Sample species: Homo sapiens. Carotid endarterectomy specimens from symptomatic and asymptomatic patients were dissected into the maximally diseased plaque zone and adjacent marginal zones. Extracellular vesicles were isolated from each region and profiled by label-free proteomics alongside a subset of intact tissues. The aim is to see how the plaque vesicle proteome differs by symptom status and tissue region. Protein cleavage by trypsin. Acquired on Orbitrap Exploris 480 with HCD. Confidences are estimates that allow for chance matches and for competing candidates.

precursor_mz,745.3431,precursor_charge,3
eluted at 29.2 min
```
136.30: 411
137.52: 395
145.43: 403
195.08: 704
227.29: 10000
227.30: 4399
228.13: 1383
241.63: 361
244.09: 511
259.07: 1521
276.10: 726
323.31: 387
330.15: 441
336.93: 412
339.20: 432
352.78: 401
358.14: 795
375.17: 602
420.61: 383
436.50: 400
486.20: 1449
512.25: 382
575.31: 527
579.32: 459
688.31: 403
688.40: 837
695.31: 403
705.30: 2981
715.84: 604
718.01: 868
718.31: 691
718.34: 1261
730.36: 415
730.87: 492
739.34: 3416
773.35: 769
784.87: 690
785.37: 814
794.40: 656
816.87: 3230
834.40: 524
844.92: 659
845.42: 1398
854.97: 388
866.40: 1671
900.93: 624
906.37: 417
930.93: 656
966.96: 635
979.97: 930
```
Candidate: QM[+15.9949]VQVSDQDM[+15.9949]NTHLAEISR, probability 0.90
Mods: oxidation on M2 and oxidation on M10
Calculated mass: 2233.0103 Da
Precursor error: -1.3 ppm
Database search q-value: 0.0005
From protein: Plexin-B2 (PLXNB2, O15031)
Position in protein: 1761-1779
Species: Homo sapiens
Measured neutral mass: 2233.007 Da
Residues the ladder does not order: Q1-M2, Q8-H13, A15-R19
Peak identities:
precursor-H2O³⁺: 739.34
y14²⁺: 816.87
y15²⁺: 866.40
b2-NH3: 259.07
b4-NH3: 486.20
y17²⁺: 979.97
y6: 688.40
y14-CH4SO²⁺ isotope: 785.37
b3-NH3: 358.14
y13²⁺: 773.35
b2: 276.10
y14-CH4SO²⁺: 784.87
y12²⁺: 715.84
b3: 375.17
y5: 575.31
y15-CH4SO²⁺: 834.40